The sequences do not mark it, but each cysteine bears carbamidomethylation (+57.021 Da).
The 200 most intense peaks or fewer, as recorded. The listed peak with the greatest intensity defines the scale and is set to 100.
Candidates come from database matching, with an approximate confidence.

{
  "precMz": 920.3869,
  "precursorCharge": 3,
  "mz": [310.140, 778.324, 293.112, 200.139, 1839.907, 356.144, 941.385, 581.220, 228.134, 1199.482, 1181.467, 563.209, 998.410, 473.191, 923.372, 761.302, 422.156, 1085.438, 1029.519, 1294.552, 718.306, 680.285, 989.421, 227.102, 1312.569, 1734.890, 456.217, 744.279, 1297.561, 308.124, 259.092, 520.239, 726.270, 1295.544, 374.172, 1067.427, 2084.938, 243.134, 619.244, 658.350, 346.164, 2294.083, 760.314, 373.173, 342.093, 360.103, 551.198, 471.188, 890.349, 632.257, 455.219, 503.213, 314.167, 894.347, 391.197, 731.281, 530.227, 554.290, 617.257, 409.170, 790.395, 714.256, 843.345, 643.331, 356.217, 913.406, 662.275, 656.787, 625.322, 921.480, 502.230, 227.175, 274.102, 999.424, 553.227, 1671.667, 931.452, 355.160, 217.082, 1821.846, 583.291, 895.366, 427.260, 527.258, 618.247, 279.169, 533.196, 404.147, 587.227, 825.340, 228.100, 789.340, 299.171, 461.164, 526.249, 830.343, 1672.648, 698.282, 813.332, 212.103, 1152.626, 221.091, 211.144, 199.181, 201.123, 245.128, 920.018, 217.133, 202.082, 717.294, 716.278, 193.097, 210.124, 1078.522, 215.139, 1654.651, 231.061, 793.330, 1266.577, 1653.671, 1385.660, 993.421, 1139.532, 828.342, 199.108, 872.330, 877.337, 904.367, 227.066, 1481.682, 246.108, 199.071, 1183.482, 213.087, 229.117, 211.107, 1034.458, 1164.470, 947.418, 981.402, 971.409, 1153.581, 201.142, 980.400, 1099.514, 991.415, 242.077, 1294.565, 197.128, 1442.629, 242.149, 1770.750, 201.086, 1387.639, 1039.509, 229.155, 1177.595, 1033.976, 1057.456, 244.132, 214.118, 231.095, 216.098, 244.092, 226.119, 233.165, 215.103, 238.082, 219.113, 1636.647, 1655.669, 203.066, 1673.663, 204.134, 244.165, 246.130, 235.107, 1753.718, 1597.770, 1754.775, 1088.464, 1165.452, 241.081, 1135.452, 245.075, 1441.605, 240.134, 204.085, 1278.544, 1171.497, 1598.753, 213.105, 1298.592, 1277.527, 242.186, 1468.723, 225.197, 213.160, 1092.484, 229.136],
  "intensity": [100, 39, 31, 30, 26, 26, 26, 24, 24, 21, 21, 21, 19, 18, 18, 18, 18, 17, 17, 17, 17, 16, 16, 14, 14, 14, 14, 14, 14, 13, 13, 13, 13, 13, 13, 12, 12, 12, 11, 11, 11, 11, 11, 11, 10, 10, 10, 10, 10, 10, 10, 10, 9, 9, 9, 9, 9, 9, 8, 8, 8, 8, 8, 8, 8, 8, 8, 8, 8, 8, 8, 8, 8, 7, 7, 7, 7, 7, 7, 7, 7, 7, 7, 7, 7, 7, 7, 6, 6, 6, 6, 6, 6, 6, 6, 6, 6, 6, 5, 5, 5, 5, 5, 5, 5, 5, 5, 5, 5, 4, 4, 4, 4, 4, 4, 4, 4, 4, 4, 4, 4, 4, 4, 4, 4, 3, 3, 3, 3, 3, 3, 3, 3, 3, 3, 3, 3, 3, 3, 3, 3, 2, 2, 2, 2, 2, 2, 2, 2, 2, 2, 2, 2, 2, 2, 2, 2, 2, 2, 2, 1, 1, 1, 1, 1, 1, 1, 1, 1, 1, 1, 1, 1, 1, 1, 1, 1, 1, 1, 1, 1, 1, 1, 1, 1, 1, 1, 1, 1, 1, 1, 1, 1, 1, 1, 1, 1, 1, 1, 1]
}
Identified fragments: y2 +YQ at 310.140, y4 +GY at 530.227, y5 +S at 617.257, y6 +T at 718.306, y8 +GD at 890.349, y9 +V at 989.421, b2 +QV at 228.134, b3 +Y at 391.197, b4 +E at 520.239, b6 +EE at 778.324, b7 +Y at 941.385, b8 +G at 998.410, b9 +S at 1085.438, b10 +N at 1199.482, b11 +L at 1312.569, b12 +E at 1441.605, b14 +DD at 1671.667, b15 +V at 1770.750, y2-NH3 at 293.112, y9-H2O at 971.409, b2-H2O at 210.124, b2-NH3 at 211.107, b3-NH3 at 374.172, b4-H2O at 502.230, b4-NH3 at 503.213, b5-NH3 at 632.257, b6-H2O at 760.314, b6-NH3 at 761.302, b7-H2O at 923.372, b8-H2O at 980.400, b9-H2O at 1067.427, b10-H2O at 1181.467, b11-H2O at 1294.552, b14-NH3 at 1654.651, b15-NH3 at 1753.718, a2 at 200.139, int YG-CO at 193.097, int DT-H2O at 199.071, int SN at 202.082, int DD-CO at 203.066, int DV at 215.103, int LE-CO at 215.139, int DT at 217.082, int YG at 221.091, int ED-H2O at 227.066, int TSG-H2O at 228.100, int DD at 231.061, int EE-CO at 231.095, int EE-H2O at 241.081, int LE at 243.134, int ED at 245.075, int TSG at 246.108, int EE at 259.092, int GDT at 274.102, int YGS at 308.124, int EDD-H2O at 342.093, int EDD at 360.103, int VGDT at 373.173, int YEE-H2O at 404.147, int TSGY at 409.170, int YEE at 422.156, int SGYY at 471.188, int LEDD at 473.191, int YEEE at 551.198, a2 M+1 at 201.142, b2 M+1 at 229.136, b8-H2O M+1 at 981.402
Candidate sequences:
1. QVYEEEYGSNLEDDVVGDTSGYYQ, almost certain
Elemental formula: C119H167N27O49; Theoretical neutral mass: 2758.1406 Da; Precursor mass error: -0.6 ppm; Bond coverage: 17 of 23; Taxon: Mus musculus; Termini: one end was not made by the enzyme; Residues the ladder does not order: Q1-V2, G17-D18, G21-Y22, Y23-Q24

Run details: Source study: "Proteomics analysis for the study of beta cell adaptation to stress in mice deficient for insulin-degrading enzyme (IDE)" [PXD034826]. Organism of origin: Mus musculus. Conditions of this sample: strain: NOD; material: pancreatic islets. Protease used: trypsin. The experiment used timsTOF as its mass spectrometer. Charge deconvolution was applied to those fragments whose charge was readable.